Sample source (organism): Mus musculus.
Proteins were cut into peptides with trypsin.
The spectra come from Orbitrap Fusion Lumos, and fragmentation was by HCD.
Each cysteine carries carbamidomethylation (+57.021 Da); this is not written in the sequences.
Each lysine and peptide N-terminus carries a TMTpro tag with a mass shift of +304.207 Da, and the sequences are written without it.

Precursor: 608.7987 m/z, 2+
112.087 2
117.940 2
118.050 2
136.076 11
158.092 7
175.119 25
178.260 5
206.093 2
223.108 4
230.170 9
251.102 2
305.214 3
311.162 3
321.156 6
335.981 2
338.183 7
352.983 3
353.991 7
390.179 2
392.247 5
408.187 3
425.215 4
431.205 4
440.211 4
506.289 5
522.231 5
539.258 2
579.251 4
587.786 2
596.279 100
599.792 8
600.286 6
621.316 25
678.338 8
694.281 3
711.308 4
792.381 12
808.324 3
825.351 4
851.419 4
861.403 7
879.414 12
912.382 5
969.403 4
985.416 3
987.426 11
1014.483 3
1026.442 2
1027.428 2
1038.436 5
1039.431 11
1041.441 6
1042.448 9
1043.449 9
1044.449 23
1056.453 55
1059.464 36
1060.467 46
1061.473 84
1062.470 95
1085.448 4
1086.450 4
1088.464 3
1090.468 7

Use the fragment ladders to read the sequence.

For precursor m/z 608.7987 and charge 2+: neutral mass 1215.583 Da.

y ladder, read from the C-terminal end, beginning with water plus a proton (19.018):
y1 175.119: +156.101 = R
y2 338.183: +163.064 = Y
y3 425.215: +87.032 = S
y4 539.258: +114.043 = N
y5 596.279: +57.021 = G
y6 711.308: +115.029 = D
y7 825.351: +114.043 = N
MH+ exceeds the last y ion by 391.24, corresponding to S with the terminal +304.21

b ladder as read from the N-terminus, with a proton (1.007) as the base:
b1 392.247: +391.240 = S with the terminal +304.21
b2 506.289: +114.042 = N
b3 621.316: +115.027 = D
b4 678.338: +57.022 = G
b5 792.381: +114.043 = N
b6 879.414: +87.033 = S
What remains between the final b ion and the whole peptide (MH+, less water)? 319.17 = a mass that would fit R + Y

This spectrum was matched to SNDGNSYR, which has a computed mass of 1215.580 Da.

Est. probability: 99%
Assigned peaks: immonium R-17 112.087, immonium Y 136.076, y1-17 158.092, y1 175.119, whole tag 305.214, y2-17 321.156, y2 338.183, b1 392.247, y3-17 408.187, y3 425.215, b2 506.289, y4-17 522.231, y4 539.258, y5-17 579.251, y5 596.279, p-18^2+ 599.792, p-17^2+ 600.286, b3 621.316, b4 678.338, y6-17 694.281, y6 711.308, b5 792.381, y7-17 808.324, y7 825.351, a6 851.419, b6-18 861.403, b6 879.414